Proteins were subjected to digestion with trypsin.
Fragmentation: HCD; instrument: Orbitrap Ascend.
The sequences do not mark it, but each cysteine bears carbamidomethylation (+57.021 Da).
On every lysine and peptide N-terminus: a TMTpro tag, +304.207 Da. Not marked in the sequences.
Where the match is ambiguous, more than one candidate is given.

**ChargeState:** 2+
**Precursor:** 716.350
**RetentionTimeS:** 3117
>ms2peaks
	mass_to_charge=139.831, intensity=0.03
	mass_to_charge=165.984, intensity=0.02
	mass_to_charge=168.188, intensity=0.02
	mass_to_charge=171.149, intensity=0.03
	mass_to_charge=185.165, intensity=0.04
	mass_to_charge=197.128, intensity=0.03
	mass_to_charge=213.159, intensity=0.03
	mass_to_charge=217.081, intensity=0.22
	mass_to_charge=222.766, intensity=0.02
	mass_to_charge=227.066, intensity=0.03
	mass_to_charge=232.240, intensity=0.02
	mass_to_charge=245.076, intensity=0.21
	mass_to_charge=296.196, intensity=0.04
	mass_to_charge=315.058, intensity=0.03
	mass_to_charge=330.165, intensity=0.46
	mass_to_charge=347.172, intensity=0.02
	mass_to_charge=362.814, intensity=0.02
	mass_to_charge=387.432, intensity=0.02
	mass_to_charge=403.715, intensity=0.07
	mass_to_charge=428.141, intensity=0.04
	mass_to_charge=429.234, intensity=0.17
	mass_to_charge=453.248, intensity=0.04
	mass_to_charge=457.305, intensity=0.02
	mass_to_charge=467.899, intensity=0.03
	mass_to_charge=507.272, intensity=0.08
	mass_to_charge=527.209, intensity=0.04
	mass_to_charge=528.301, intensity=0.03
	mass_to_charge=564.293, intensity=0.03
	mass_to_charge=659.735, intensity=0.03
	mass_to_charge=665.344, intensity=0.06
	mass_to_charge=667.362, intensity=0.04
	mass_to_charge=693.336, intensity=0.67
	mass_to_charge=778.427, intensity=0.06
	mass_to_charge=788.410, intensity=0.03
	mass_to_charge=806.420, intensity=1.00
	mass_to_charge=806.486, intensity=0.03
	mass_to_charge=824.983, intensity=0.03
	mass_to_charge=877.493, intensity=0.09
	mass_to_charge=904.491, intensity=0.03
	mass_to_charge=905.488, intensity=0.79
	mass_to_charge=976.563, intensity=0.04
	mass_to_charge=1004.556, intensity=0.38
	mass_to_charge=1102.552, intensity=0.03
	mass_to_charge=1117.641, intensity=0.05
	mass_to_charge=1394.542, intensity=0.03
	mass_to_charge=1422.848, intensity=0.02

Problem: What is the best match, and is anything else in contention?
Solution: SDGELVVLT(ph)D (confidence 99%)

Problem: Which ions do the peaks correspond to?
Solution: {"185.165": "LV-28 internal", "213.159": "LV internal", "217.081": "y2-98", "315.058": "y2", "330.165": "y3-98", "428.141": "y3", "429.234": "y4-98", "507.272": "b2", "527.209": "y4", "528.301": "y5-98", "564.293": "b3", "665.344": "a4", "667.362": "precursor-98^2", "693.336": "b4", "778.427": "a5", "788.410": "b5-18", "806.420": "b5", "877.493": "a6", "905.488": "b6", "976.563": "a7", "1004.556": "b7", "1117.641": "b8"}

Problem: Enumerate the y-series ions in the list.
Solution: y2, y3 and y4.